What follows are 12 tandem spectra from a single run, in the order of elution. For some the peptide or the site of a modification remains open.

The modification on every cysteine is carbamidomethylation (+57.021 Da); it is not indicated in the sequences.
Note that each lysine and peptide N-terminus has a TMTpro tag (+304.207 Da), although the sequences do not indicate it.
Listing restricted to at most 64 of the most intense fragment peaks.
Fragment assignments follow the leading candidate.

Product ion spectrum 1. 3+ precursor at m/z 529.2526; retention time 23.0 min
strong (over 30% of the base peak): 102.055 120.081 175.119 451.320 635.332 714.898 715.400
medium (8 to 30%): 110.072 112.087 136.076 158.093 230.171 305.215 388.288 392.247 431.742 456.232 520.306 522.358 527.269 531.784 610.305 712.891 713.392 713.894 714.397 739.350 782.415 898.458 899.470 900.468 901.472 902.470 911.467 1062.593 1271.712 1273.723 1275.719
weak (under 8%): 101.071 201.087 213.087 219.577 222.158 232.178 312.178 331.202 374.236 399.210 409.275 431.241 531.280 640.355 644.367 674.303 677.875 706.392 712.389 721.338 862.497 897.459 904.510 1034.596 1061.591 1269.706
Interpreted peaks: 101.071 = imm Q, 102.055 = imm E, 110.072 = imm H, 112.087 = imm R-17, 120.081 = imm F, 158.093 = y(1)-17, 175.119 = y(1), 305.215 = tag ion, 312.178 = y(2), 392.247 = b(1), 399.210 = y(3), 456.232 = y(4), 520.306 = b(2), 527.269 = y(5), 610.305 = y(6)-64, 635.332 = b(3), 674.303 = y(6), 739.350 = y(7)-64
Peptide: SQDFEM[Oxidation]AGSHR as its M+1 isotope
How sure: 99%
Modified residues: oxidation on M6
Backbone bonds with an ion: 9 of 10

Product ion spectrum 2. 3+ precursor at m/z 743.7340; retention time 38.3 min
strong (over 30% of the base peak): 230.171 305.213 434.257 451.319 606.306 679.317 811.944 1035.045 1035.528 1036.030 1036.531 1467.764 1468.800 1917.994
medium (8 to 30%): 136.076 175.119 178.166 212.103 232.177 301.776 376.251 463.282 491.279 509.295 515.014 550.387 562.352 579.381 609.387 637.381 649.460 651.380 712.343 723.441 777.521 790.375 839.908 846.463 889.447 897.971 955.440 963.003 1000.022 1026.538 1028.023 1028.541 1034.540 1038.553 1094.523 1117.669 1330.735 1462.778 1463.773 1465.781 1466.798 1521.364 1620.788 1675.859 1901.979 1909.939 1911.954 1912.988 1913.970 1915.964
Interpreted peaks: 136.076 = imm Y, 305.213 = tag ion, 434.257 = b(1), 451.319 = y(1), 463.282 = a(2), 491.279 = b(2), 550.387 = y(2), 606.306 = b(3), 637.381 = y(9)^2+, 649.460 = y(3), 777.521 = y(5), 790.375 = b(12)^2+, 811.944 = y(12)^2+, 839.908 = b(13)^2+, 889.447 = b(14)^2+, 897.971 = y(14)^2+, 955.440 = b(6), 1094.523 = b(7)-17, 1117.669 = y(8)
Peptide: EGDGYERPNEGAVVK as its M+1 isotope
How sure: 99%
Modified residues: only the fixed ones
Backbone bonds with an ion: 9 of 14

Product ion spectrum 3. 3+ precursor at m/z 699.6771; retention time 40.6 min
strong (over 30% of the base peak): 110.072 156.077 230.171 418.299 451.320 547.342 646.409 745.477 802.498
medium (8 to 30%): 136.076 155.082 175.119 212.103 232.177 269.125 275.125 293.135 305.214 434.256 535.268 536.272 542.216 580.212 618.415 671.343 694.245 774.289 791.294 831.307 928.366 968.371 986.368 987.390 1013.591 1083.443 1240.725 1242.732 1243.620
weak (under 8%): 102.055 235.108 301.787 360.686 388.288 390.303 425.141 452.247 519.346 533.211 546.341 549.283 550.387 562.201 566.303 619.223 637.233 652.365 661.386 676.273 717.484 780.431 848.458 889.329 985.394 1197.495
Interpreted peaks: 102.055 = imm E, 110.072 = imm H, 155.082 = int. GP, 156.077 = y(1), 212.103 = int. GPG, 269.125 = int. GPGG, 275.125 = y(2)-18, 293.135 = y(2), 305.214 = tag ion, 390.303 = a(1), 418.299 = b(1), 425.141 = int. HGDD, 519.346 = a(2), 533.211 = y(10)-18^2+, 542.216 = y(10)^2+, 547.342 = b(2), 562.201 = y(5)-18, 580.212 = y(5), 618.415 = a(3), 646.409 = b(3), 676.273 = y(14)^2+, 717.484 = a(4), 745.477 = b(4), 774.289 = y(7), 802.498 = b(5), 986.368 = y(9), 1013.591 = b(8)
Peptide: LEVVGPGGPPDGHGDDHH as its M+1 isotope
How sure: 99%
Modified residues: only the fixed ones
Backbone bonds with an ion: 11 of 17

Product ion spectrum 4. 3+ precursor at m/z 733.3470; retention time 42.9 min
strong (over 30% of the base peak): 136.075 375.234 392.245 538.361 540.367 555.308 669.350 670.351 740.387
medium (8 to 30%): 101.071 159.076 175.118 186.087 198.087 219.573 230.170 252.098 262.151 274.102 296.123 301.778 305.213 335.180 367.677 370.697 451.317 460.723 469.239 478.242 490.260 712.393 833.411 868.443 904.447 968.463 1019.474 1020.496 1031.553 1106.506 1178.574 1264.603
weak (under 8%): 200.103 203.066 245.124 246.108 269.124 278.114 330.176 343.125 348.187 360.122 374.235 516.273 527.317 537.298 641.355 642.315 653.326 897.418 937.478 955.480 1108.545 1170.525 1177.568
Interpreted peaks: 101.071 = imm Q, 136.075 = imm Y, 159.076 = int. SA, 175.118 = y(1), 186.087 = int. NA, 200.103 = int. AQ, 203.066 = int. SD, 245.124 = y(2)-17, 246.108 = int. SAS, 262.151 = y(2), 274.102 = int. ASD, 278.114 = int. YN, 305.213 = tag ion, 360.122 = int. PM[Oxidation]D, 367.677 = y(6)^2+, 375.234 = y(3), 392.245 = b(1), 490.260 = y(4), 527.317 = a(2), 537.298 = b(2)-18, 555.308 = b(2), 641.355 = a(3), 669.350 = b(3), 670.351 = y(6)-64, 712.393 = a(4), 740.387 = b(4), 833.411 = y(7)-64, 868.443 = b(5), 897.418 = y(7), 904.447 = y(8)-64, 955.480 = b(6), 1019.474 = y(9)-64, 1106.506 = y(10)-64
Peptide: SYNAQSASDAYPM[Oxidation]DISR as its M+2 isotope
How sure: 99%
Modified residues: oxidation on M13
Backbone bonds with an ion: 12 of 16

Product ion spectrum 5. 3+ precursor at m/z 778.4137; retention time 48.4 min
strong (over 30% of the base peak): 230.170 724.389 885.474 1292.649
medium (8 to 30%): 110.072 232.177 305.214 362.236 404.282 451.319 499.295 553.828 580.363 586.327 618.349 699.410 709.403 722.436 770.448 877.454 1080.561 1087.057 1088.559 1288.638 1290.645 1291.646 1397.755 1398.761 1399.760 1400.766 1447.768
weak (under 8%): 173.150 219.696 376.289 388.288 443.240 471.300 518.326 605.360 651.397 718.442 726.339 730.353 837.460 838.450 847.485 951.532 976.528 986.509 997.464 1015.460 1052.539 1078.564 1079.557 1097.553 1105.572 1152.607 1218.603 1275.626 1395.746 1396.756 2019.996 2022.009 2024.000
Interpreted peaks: 110.072 = imm H, 305.214 = tag ion, 362.236 = b(1), 443.240 = b(6)^2+, 451.319 = y(1), 471.300 = a(2), 499.295 = b(2), 553.828 = y(7)^2+, 580.363 = y(2), 586.327 = b(3), 618.349 = y(8)^2+, 651.397 = y(3), 699.410 = b(4), 722.436 = y(4), 724.389 = y(10)^2+, 726.339 = int. PDELRD, 770.448 = b(5), 837.460 = y(5), 885.474 = b(6), 976.528 = y(6)-17, 1097.553 = b(8), 1447.768 = y(10)
Peptide: GHSLADPDELRDAAEK as its M+1 isotope
How sure: 90%
Modified residues: only the fixed ones
Backbone bonds with an ion: 13 of 15

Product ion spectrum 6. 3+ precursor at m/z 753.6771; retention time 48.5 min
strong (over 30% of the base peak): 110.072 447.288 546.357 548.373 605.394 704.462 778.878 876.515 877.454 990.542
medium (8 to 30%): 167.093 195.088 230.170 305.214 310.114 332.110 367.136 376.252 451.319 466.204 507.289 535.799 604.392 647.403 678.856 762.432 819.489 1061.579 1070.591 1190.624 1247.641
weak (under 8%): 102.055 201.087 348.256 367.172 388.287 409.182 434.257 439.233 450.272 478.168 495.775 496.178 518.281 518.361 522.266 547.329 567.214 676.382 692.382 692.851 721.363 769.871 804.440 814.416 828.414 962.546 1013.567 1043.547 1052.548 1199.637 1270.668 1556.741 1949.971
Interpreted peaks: 102.055 = imm E, 305.214 = tag ion, 434.257 = b(1), 522.266 = y(4), 676.382 = b(3), 804.440 = b(4)
Peptide: ELEQCAESSM[Oxidation]YSPSYR as its M+2 isotope
How sure: 35%

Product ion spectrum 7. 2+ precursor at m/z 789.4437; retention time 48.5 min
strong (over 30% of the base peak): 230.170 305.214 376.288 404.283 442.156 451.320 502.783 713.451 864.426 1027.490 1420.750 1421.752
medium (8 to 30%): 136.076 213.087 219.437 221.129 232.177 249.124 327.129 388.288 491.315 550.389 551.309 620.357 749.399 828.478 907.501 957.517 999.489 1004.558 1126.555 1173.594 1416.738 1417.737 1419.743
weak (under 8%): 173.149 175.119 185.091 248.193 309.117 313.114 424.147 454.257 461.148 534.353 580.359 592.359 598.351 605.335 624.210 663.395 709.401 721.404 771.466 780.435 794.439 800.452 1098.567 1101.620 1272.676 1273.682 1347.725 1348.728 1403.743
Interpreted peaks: 136.076 = imm Y, 305.214 = tag ion, 376.288 = a(1), 404.283 = b(1), 451.320 = y(1), 461.148 = int. SEED, 491.315 = b(2), 550.389 = y(2), 592.359 = a(3), 620.357 = b(3), 713.451 = y(3), 721.404 = a(4), 749.399 = b(4), 828.478 = y(4), 864.426 = b(5), 957.517 = y(5), 999.489 = a(6), 1027.490 = b(6), 1098.567 = a(7), 1126.555 = b(7), 1173.594 = y(7)
Peptide: VSEEDYVK as its M+1 isotope
How sure: 99%
Modified residues: only the fixed ones
Backbone bonds with an ion: 7 of 7

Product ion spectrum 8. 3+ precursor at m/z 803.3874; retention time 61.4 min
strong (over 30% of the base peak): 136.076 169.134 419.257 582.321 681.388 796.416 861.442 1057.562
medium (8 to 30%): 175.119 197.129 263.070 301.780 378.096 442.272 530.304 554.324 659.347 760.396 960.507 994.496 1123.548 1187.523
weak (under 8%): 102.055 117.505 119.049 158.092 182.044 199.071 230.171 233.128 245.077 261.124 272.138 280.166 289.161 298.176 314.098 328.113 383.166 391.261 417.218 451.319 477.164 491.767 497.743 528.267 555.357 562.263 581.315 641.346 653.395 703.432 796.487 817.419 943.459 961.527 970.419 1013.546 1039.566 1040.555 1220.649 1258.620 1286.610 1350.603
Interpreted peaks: 102.055 = imm E, 136.076 = imm Y, 158.092 = y(1)-17, 169.134 = int. PV-28, 175.119 = y(1), 197.129 = int. PV, 233.128 = int. YP-28, 245.077 = int. DE, 261.124 = int. YP, 263.070 = int. DM[Oxidation], 272.138 = y(2)-17, 280.166 = int. PVT-18, 289.161 = y(2), 298.176 = int. PVT, 378.096 = int. DM[Oxidation]D, 391.261 = a(1), 417.218 = y(3), 419.257 = b(1), 477.164 = int. VDM[Oxidation]D, 528.267 = int. PVTTE, 530.304 = y(4), 554.324 = a(2), 582.321 = b(2), 641.346 = int. PVTTEL, 653.395 = a(3), 659.347 = y(5), 681.388 = b(3), 760.396 = y(6), 796.416 = b(4), 861.442 = y(7), 943.459 = b(5), 960.507 = y(8), 1057.562 = y(9), 1187.523 = b(7)
Peptide: NYVDM[Oxidation]DEYPVTTELQNR as its M+1 isotope
How sure: 99%
Modified residues: oxidation on M5
Backbone bonds with an ion: 15 of 16

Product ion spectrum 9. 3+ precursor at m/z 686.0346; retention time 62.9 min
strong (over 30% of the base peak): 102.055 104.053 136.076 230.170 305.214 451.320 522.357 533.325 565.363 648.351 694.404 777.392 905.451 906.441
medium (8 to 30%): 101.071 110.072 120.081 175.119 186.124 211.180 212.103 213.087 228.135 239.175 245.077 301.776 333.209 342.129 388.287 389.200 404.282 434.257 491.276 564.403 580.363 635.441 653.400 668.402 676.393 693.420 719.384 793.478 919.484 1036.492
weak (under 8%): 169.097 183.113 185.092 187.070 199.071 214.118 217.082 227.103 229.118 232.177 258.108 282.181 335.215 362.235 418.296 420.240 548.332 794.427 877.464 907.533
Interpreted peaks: 101.071 = imm Q, 102.055 = imm E, 104.053 = imm M, 186.124 = int. NV-28, 214.118 = int. NV, 217.082 = int. DE-28, 228.135 = int. IN, 229.118 = int. VQ[Deamidated], 245.077 = int. DE, 258.108 = int. EQ, 305.214 = tag ion, 434.257 = b(1), 451.320 = y(1), 533.325 = b(2), 548.332 = y(2)-17, 565.363 = y(2), 648.351 = b(3), 676.393 = y(3)-18, 694.404 = y(3), 777.392 = b(4), 793.478 = y(4), 905.451 = b(5), 1036.492 = b(6)
Peptide: EVDEQMINVQ[Deamidated]NK
How sure: 70%
Other possibilities: EVDEQMIN[Deamidated]VQNK, probability 20%

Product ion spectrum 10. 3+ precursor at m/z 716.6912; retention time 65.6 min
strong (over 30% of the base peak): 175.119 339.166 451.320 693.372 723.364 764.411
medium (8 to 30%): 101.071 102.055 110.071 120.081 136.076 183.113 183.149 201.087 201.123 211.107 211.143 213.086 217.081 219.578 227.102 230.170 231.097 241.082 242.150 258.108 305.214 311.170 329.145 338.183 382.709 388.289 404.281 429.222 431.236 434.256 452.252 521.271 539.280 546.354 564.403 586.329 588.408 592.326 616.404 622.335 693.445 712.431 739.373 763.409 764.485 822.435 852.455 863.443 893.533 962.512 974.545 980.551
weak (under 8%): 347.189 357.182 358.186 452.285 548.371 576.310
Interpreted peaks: 102.055 = imm E, 136.076 = imm Y, 175.119 = y(1), 305.214 = tag ion, 358.186 = y(3)-18, 576.310 = y(5), 592.326 = b(3), 723.364 = b(4), 739.373 = y(6), 822.435 = b(5), 852.455 = y(7), 962.512 = y(9)-18
Peptide: SAEMVTDEGAIYVTSNR as its M+1 isotope
How sure: 90%
Modified residues: only the fixed ones
Backbone bonds with an ion: 7 of 16

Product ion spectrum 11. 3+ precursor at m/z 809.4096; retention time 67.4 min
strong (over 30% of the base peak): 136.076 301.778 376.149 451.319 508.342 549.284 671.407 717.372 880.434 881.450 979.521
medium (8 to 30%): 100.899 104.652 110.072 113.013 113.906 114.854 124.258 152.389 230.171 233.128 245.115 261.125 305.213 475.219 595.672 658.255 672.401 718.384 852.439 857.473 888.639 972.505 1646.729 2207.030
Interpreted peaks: 136.076 = imm Y, 233.128 = int. PY-28, 261.125 = int. PY, 305.213 = tag ion, 376.149 = int. PYD, 451.319 = y(1), 475.219 = int. VPYD, 508.342 = y(2), 549.284 = b(2), 671.407 = y(3), 717.372 = b(4), 852.439 = a(5), 857.473 = y(5), 880.434 = b(5), 881.450 = y(13)-18^2+, 972.505 = y(6), 979.521 = b(6)
Peptide: EDPAYVPYDVN[Deamidated]GEYGK as its M+1 isotope
How sure: 90%
Modified residues: deamidation on N11
Backbone bonds with an ion: 9 of 15

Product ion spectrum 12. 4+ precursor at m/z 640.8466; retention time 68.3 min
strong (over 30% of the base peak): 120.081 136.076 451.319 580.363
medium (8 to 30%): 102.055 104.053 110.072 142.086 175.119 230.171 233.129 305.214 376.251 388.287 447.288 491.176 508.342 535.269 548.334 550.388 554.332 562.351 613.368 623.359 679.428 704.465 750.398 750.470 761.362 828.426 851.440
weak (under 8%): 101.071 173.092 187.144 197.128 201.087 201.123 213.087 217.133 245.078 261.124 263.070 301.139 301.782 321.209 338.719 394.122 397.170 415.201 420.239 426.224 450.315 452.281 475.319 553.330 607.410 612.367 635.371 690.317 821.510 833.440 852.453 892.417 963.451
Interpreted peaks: 102.055 = imm E, 136.076 = imm Y, 305.214 = tag ion, 376.251 = b(1), 394.122 = int. YN[Deamidated]D, 447.288 = b(2), 451.319 = y(1), 491.176 = int. PYN[Deamidated]D, 548.334 = b(3), 562.351 = y(2)-18, 580.363 = y(2), 635.371 = b(4), 679.428 = y(3), 750.398 = b(5), 750.470 = y(4), 821.510 = y(5), 833.440 = b(6)-18, 851.440 = b(6)
Peptide: AATSDTLTAPYN[Deamidated]DIAAVEK
How sure: 80%
Other possibilities: AATSDTLTAPYNDIAAVEK as its M+1 isotope, probability 5%

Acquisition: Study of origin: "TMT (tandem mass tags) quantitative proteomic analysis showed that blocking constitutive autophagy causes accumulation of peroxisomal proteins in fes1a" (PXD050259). The sample was sourced from Arabidopsis thaliana. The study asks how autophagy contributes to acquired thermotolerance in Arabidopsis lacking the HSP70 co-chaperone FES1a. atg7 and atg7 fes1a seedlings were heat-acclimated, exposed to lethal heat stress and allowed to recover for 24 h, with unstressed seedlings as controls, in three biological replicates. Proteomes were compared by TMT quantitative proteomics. Conditions of this sample: material: seedlings; medium: MS solid medium. The digestion used trypsin. MS/MS on Q Exactive HF, fragmentation by HCD.